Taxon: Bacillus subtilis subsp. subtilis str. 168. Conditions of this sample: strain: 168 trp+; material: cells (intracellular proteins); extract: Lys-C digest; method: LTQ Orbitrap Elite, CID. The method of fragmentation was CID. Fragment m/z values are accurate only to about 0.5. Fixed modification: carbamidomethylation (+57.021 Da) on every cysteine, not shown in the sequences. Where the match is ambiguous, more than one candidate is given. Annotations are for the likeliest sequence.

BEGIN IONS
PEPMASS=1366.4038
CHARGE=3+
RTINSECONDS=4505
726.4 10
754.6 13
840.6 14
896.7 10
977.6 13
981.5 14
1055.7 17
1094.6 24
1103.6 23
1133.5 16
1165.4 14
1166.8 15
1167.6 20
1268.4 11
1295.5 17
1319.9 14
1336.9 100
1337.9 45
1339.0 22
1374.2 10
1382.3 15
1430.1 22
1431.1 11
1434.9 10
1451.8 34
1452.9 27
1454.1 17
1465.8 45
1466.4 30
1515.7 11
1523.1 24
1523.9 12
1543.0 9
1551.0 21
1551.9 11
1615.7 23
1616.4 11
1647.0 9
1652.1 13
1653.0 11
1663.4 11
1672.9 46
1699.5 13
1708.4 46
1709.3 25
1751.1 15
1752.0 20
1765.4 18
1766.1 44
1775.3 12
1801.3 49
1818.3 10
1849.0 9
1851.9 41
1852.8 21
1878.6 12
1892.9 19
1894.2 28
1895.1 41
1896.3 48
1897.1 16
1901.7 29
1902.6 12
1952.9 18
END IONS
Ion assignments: 840.6 -> y7+, 1166.8 -> y10+ +NVL, 1336.9 -> y12+ +GI, 1451.8 -> y13+ +N[+0.9840], 1523.1 -> y14+ +A, 1652.1 -> y15+ +E, 1751.1 -> y16+ +V, 1430.1 -> y27++, 1465.8 -> y28++ +A, 977.6 -> y28+++, 1894.2 -> b19+, 1466.4 -> b30++, 1434.9 -> y13-NH3+, 1165.4 -> b24-H2O++, 1337.9 -> y12+ iso1, 1452.9 -> y13+ iso1, 1523.9 -> y14+ iso1, 1653.0 -> y15+ iso1, 1752.0 -> y16+ iso1
Top candidate: ALIVTADANEAVALSARNIPGVTVVEAN[+0.9840]GINVLDVVNHEK 60%; alternatively ALIVTADANEAVALSARNIPGVTVVEANGINVLDVVN[+0.9840]HEK 10%; alternatively ALIVTADANEAVALSARNIPGVTVVEANGIN[+0.9840]VLDVVNHEK 5%; alternatively anything else 25%
Same sequence; the site is what is uncertain.